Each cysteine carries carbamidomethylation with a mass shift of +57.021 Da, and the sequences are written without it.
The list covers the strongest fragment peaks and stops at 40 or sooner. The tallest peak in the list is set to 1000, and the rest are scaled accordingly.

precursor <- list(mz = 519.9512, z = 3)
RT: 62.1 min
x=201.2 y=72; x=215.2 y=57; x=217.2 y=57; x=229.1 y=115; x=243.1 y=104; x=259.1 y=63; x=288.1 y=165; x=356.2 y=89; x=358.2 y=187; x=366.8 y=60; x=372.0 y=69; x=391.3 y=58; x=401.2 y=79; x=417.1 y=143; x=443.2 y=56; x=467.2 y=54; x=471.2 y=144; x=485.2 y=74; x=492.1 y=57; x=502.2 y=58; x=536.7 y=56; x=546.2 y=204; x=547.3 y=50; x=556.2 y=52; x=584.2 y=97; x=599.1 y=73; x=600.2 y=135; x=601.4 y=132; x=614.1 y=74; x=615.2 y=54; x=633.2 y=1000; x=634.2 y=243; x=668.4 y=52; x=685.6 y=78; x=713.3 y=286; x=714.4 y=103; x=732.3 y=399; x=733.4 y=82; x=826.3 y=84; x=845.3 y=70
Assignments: y2 +LR (288.1) | y3 +E (417.1) | y4 +E (546.2) | y5 +S (633.2) | y6 +V (732.3) | y6 2+ (366.8) | y7 +I (845.3) | b2 +VE (229.1) | b4 +EI (471.2) | b5 +L (584.2) | b6 +E (713.3) | b7 +I (826.3) | a4 (443.2) | y4 isotope (547.3) | y5 isotope (634.2) | b6 isotope (714.4) | y6 isotope (733.4)
Call: VEEILEIVSEELR, 0.99
Mods: none | Theoretical neutral mass: 1556.8298 Da | Share of listed intensity explained: 65% | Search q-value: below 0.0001 | Protein's organism: Bacillus subtilis | Measured neutral mass: 1556.832 Da | Order taken from the database: V1-E2, E3-I4, L12-R13

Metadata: The sample originates from Bacillus subtilis subsp. subtilis NCIB 3610 = ATCC 6051 = DSM 10. Time-resolved study of metabolic remodeling during pellicle biofilm development in Bacillus subtilis, combining metabolomics, transcriptomics and proteomics. Biofilm cells were sampled at time points from 8 to 32 hours of growth; these runs are proteomic analyses of late biofilm time points. Conditions of this sample: strain: NCIB 3610; material: pellicle biofilm cells; time: 32 h. The protein sample was treated with trypsin for digestion. Fragmentation was carried out by HCD. Low-resolution MS/MS; allow 0.5 m/z on fragment masses.